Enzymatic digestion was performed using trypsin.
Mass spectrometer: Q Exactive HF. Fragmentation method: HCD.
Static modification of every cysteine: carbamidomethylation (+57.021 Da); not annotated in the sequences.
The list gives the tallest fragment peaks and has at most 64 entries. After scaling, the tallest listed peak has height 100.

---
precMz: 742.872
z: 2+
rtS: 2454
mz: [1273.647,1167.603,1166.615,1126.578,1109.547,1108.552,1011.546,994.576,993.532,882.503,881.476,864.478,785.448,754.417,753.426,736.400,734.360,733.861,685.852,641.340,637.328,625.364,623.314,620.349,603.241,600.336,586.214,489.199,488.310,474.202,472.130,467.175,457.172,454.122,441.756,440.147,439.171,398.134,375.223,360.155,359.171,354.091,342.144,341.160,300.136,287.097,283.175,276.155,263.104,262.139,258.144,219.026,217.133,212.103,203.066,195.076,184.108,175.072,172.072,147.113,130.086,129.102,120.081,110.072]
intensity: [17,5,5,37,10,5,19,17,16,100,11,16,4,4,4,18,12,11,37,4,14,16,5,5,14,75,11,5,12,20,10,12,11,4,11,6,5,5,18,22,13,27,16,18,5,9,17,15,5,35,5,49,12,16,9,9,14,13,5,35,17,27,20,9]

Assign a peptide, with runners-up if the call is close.
NPFDEPGKPENLK
Probability correct: 99%

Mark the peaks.
147.113 = y1, 600.336 = y5, 785.448 = y7, 882.503 = y8, 441.756 = y8++, 1011.546 = y9, 1126.578 = y10, 1273.647 = y11, 637.328 = y11++, 685.852 = y12++, 212.103 = b2, 359.171 = b3, 474.202 = b4, 603.241 = b5, 129.102 = y1-H2O, 130.086 = y1-NH3, 993.532 = y9-H2O, 1109.547 = y10-NH3, 195.076 = b2-NH3, 341.160 = b3-H2O, 342.144 = b3-NH3, 457.172 = b4-NH3, 586.214 = b5-NH3, 184.108 = a2, 733.861 = prec-H2O++, 734.360 = prec-NH3++, 263.104 = int. FD, 283.175 = int. PGK, 360.155 = int. PFD, 489.199 = int. PFDE, 623.314 = int. PGKPEN, 120.081 = F immonium

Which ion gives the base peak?
m/z 882.503: y8, the last 8 residues (PGKPENLK), charge 1+.

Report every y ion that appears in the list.
y1, y5, y7, y8, y9, y10, y11 and y12.

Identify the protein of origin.
Bent, isoform F (bt, D1YSG0), residues 4874 to 4886.